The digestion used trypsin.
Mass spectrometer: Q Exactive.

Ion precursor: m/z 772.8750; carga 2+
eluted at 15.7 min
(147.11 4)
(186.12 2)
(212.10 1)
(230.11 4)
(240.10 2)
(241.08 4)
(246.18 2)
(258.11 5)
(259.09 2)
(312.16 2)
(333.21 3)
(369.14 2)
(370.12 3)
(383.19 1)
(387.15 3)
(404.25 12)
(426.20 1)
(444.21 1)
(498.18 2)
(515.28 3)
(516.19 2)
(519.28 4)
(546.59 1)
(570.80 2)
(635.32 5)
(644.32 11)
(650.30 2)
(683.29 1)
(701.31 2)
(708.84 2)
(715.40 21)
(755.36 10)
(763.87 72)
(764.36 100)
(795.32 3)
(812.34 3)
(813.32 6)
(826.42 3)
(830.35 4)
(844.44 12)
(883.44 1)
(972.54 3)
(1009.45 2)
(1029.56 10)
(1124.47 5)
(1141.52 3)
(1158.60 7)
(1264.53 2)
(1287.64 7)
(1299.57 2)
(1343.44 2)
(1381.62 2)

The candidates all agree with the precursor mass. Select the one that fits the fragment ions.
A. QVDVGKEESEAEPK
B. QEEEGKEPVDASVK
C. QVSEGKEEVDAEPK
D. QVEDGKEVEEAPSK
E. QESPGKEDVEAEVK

QEEEGKEPVDASVK, candidate B. The matched b and y ions number 2 for A, 20 for B, 3 for C, 2 for D and 8 for E.

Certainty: 99%
Peak identities:
y1+	147.11
y2+	246.18
y3+	333.21
y4+	404.25
y5+	519.28
y7+	715.40
y8+	844.44
y9+	972.54
y10+	1029.56
y10++	515.28
y11+	1158.60
y12+	1287.64
y12++	644.32
y13++	708.84
b2+	258.11
b3+	387.15
b4+	516.19
b6+	701.31
b7+	830.35
b12+	1299.57
y8-H2O+	826.42
y11-H2O++	570.80
y12-H2O++	635.32
b2-H2O+	240.10
b2-NH3+	241.08
b3-H2O+	369.14
b3-NH3+	370.12
b4-H2O+	498.18
b7-H2O+	812.34
b7-NH3+	813.32
b9-NH3+	1009.45
b10-NH3+	1124.47
b13-NH3+	1381.62
a2+	230.11
precursor-H2O++	763.87
precursor-NH3++	764.36
int. GK	186.12
int. EE	259.09
int. PVD	312.16
int. PVDA	383.19